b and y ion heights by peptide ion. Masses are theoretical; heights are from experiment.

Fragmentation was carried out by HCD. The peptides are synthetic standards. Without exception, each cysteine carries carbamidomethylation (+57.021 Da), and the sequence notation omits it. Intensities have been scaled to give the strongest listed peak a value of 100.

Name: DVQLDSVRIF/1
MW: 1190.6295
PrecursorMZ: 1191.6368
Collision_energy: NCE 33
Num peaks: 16
215.103 7 b2
279.170 2 y2
343.161 31 b3
435.271 5 y3
456.245 9 b4
534.340 7 y4
571.272 8 b5
621.372 100 y5
658.304 9 b6
736.399 7 y6
757.373 3 b7
849.483 4 y7
913.474 29 b8
977.541 2 y8
1026.558 8 b9
1076.610 56 y9

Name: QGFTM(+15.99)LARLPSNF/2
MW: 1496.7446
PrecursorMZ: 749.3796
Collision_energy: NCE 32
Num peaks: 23
166.086 14 y1
186.087 35 b2
280.129 33 y2
333.156 50 b3
367.161 13 y3
434.203 2 b4
461.234 6 b8^2+
464.214 94 y4
517.776 5 b9^2+
577.298 20 y5
581.239 2 b5
609.819 2 b11^2+
666.840 14 b12^2+
733.399 61 y6
804.436 100 y7
917.520 96 y8
921.461 25 b8
1034.545 33 b9
1064.556 30 y9
1165.603 43 y10
1218.630 6 b11
1312.672 10 y11
1369.693 8 y12

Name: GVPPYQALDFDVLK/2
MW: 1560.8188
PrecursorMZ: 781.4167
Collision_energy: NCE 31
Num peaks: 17
147.113 5 y1
157.097 1 b2
254.150 1 b3
260.197 6 y2
359.265 3 y3
474.292 1 y4
606.319 1 y10^2+
621.361 3 y5
654.845 5 y11^2+
703.372 100 y12^2+
713.362 1 b7
736.388 1 y6
849.472 1 y7
920.509 3 y8
1211.631 2 y10
1308.683 4 y11
1405.736 1 y12

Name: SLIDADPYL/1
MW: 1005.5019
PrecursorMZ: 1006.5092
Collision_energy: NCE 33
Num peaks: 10
201.123 85 b2
295.165 56 y2
314.207 15 b3
392.218 100 y3
429.234 17 b4
500.271 7 b5
507.245 12 y4
615.298 6 b6
712.351 2 b7
875.415 2 b8

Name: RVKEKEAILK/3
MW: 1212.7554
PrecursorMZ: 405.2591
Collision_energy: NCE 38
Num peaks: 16
147.113 100 y1
256.177 29 b2
257.161 6 b4^2+
260.197 51 y2
321.208 23 b5^2+
373.281 9 y3
384.272 38 b3
385.730 28 b6^2+
421.248 66 b7^2+
444.318 10 y4
477.790 34 b8^2+
513.314 33 b4
573.361 19 y5
641.409 30 b5
770.452 29 b6
841.489 28 b7

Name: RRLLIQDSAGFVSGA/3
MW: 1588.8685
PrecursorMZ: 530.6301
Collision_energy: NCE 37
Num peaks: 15
147.076 37 y2
234.108 21 y3
390.764 2 b6^2+
448.277 60 b7^2+
491.793 8 b8^2+
527.312 10 b9^2+
555.823 100 b10^2+
629.357 83 b11^2+
652.462 1 b5
678.891 14 b12^2+
722.407 6 b13^2+
750.918 2 b14^2+
895.547 1 b7
1110.638 5 b10
1257.706 3 b11

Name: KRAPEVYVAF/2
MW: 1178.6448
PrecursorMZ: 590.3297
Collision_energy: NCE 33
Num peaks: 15
166.086 71 y1
237.123 55 y2
285.203 3 b2
291.672 2 b5^2+
336.192 3 y3
341.206 18 b6^2+
356.240 4 b3
422.737 67 b7^2+
472.272 34 b8^2+
507.790 10 b9^2+
582.336 27 b5
681.404 56 b6
844.468 100 b7
943.536 44 b8
1014.573 17 b9

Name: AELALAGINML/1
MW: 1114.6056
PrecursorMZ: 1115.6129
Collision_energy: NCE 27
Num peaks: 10
314.171 30 b3
385.208 34 b4
498.292 27 b5
569.329 34 b6
618.328 25 y6
626.351 100 b7
731.412 18 y7
739.435 38 b8
853.478 18 b9
984.518 32 b10

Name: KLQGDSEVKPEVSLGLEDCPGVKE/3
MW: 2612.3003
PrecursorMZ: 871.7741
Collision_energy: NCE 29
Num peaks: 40
148.060 6 y1
242.186 20 b2
276.155 77 y2
370.245 23 b3
375.224 8 y3
427.266 3 b4
432.245 7 y4
529.298 86 y5
541.796 8 b10^2+
542.293 29 b5
606.317 16 b11^2+
608.798 3 y11^2+
629.325 8 b6
655.851 21 b12^2+
689.329 51 y6
699.367 18 b13^2+
755.909 19 b14^2+
758.368 36 b7
784.420 14 b15^2+
804.356 26 y7
814.895 34 y15^2+
840.962 10 b16^2+
857.436 100 b8
878.943 13 y16^2+
905.483 10 b17^2+
933.398 28 y8
962.997 28 b18^2+
985.531 52 b9
1036.514 5 y19^2+
1043.012 18 b19^2+
1046.482 19 y9
1103.504 79 y10
1120.049 10 b21^2+
1122.539 14 y21^2+
1169.583 12 b22^2+
1186.568 13 y22^2+
1216.588 22 y11
1243.110 12 y23^2+
1303.620 33 y12
1402.688 9 y13

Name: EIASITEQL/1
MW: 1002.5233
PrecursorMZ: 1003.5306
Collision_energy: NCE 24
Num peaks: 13
243.134 6 b2
260.160 37 y2
314.171 8 b3
389.203 12 y3
401.203 28 b4
490.251 72 y4
514.287 42 b5
603.335 24 y5
615.335 55 b6
690.367 36 y6
744.377 64 b7
761.404 55 y7
872.436 100 b8

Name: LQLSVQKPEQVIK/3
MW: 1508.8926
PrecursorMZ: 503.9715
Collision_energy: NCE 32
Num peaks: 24
147.113 43 y1
242.150 100 b2
244.166 3 y4^2+
260.197 34 y2
355.234 6 b3
357.213 11 y6^2+
359.265 7 y3
421.261 5 y7^2+
442.266 1 b4
485.290 9 y8^2+
487.324 8 y4
534.824 19 y9^2+
541.334 1 b5
578.340 57 y10^2+
616.366 5 y5
634.882 90 y11^2+
698.912 16 y12^2+
713.419 96 y6
841.514 31 y7
969.573 14 y8
1023.583 1 b9
1068.641 4 y9
1155.673 5 y10
1250.710 1 b11

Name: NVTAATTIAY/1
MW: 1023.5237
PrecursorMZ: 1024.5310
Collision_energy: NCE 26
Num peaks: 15
214.119 18 b2
253.118 4 y2
315.166 15 b3
366.202 4 y3
386.203 32 b4
457.241 100 b5
467.250 5 y4
558.288 75 b6
568.298 12 y5
639.335 7 y6
659.336 50 b7
710.372 16 y7
772.420 62 b8
811.420 5 y8
843.457 55 b9

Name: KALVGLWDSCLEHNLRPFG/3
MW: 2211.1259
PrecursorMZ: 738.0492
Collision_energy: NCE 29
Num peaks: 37
200.139 14 b2
223.108 3 y2
313.223 21 b3
320.160 25 y3
412.292 31 b4
420.727 23 y7^2+
442.255 1 b8^2+
469.313 6 b5
476.262 19 y4
485.249 4 y8^2+
541.791 3 y9^2+
582.397 13 b6
589.346 14 y5
621.806 6 y10^2+
665.322 33 y11^2+
703.389 35 y6
722.836 14 y12^2+
755.380 5 b13^2+
768.477 4 b7
812.401 5 b14^2+
815.875 41 y13^2+
840.448 40 y7
868.943 1 b15^2+
872.417 15 y14^2+
883.504 10 b8
900.928 100 y15^2+
946.994 7 b16^2+
950.462 50 y16^2+
969.490 25 y8
1007.004 37 y17^2+
1042.523 27 y18^2+
1082.574 10 y9
1130.566 5 b10
1242.605 6 y10
1329.637 6 y11
1372.693 3 b12
1444.664 4 y12

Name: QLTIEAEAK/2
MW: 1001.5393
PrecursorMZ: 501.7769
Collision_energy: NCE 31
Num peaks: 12
147.113 31 y1
218.150 53 y2
242.150 14 b2
330.682 4 y6^2+
343.198 4 b3
347.193 12 y3
381.206 2 y7^2+
418.230 40 y4
547.272 100 y5
660.356 39 y6
761.404 86 y7
874.488 8 y8